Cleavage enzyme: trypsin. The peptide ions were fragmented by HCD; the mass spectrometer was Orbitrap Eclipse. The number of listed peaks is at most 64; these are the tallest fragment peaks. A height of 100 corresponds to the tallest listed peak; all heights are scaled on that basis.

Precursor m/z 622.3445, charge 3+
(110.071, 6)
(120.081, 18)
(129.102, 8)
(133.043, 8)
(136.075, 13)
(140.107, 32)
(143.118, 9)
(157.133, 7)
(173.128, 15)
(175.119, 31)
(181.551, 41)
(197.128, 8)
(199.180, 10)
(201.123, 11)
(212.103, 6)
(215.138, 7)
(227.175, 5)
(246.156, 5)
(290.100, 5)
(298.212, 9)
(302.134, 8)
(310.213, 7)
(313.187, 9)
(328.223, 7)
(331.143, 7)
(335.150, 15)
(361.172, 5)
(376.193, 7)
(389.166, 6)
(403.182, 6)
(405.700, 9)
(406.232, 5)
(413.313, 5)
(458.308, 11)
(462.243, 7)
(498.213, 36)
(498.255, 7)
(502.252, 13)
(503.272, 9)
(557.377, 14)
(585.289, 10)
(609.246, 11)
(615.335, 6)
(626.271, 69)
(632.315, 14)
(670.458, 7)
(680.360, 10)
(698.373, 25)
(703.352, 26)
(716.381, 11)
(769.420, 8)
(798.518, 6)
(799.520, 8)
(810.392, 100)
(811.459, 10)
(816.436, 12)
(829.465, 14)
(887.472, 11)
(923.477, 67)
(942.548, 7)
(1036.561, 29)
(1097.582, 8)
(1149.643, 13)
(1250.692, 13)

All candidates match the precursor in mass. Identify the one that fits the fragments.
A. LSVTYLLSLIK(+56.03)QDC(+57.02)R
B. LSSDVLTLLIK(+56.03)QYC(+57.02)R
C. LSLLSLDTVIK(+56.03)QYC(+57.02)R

Answer: B (LSSDVLTLLIK(+56.03)QYC(+57.02)R). The number of matched b and y ions is 3 for A, 18 for B and 10 for C.

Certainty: 90%
Peaks accounted for: 133.043 [imm C(cam)] | 136.075 [imm Y] | 173.128 [a2] | 175.119 [y1] | 197.128 [int(LT-H2O)] | 199.180 [int(LL-CO)] | 201.123 [b2] | 215.138 [int(LT)] | 227.175 [int(LL)] | 290.100 [int(SSD)] | 298.212 [int(IK(+56.03))] | 302.134 [int(SDV)] | 310.213 [int(LTL-H2O)] | 313.187 [int(K(+56.03)Q)] | 328.223 [int(LTL)] | 335.150 [y2] | 389.166 [int(SSDV)] | 403.182 [b4] | 405.700 [y5++] | 462.243 [y6++] | 498.213 [y3] | 502.252 [b5] | 609.246 [y4-NH3] | 615.335 [b6] | 626.271 [y4] | 698.373 [b7-H2O] | 716.381 [b7] | 810.392 [y5] | 811.459 [b8-H2O] | 829.465 [b8] | 923.477 [y6] | 942.548 [b9] | 1036.561 [y7] | 1149.643 [y8] | 1250.692 [y9]